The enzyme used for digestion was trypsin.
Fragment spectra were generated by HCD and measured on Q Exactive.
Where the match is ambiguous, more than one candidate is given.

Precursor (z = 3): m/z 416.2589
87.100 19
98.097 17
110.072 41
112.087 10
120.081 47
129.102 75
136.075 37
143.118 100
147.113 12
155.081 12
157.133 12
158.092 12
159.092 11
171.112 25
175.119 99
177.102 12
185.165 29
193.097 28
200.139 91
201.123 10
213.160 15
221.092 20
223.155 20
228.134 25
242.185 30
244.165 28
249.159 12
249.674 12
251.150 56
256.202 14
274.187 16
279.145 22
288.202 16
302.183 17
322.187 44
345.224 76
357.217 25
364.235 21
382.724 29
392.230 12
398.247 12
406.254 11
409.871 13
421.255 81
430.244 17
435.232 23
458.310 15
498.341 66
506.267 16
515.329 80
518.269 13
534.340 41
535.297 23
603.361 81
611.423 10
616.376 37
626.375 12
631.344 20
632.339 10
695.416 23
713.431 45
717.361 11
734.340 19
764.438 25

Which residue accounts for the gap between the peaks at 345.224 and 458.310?
With a residue mass of 113.084, leucine or isoleucine (L/I) matches the gap of 113.086.

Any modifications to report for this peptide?
Yes, it carries carbamidomethylation on the N-terminus.

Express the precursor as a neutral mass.
It is 1245.755 Da, since (m/z − 1.00728) × 3 gives that value.

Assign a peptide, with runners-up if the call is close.
[+57.0215]-ILHIPTGLAVR
Posterior probability: 85%
Next best: other (15%)

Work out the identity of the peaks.
175.12,y(1)
274.19,y(2)
345.22,y(3)
458.31,y(4)
515.33,y(5)
616.38,y(6)
713.43,y(7)
357.22,y(7)++
171.11,b(1)
421.26,b(3)
534.34,b(4)
158.09,y(1)-NH3
695.42,y(7)-H2O
143.12,a(1)
256.20,a(2)
364.24,int(LHI)
110.07,imm H
112.09,imm R-NH3

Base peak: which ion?
The peak at m/z 143.118 is the ion a(1), which here means the first residue (I), charge 1+, minus CO.

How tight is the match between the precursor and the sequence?
Theory gives m/z 416.2592; the error is then -0.7 ppm.

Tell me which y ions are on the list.
y1, y2, y3, y4, y5, y6 and y7.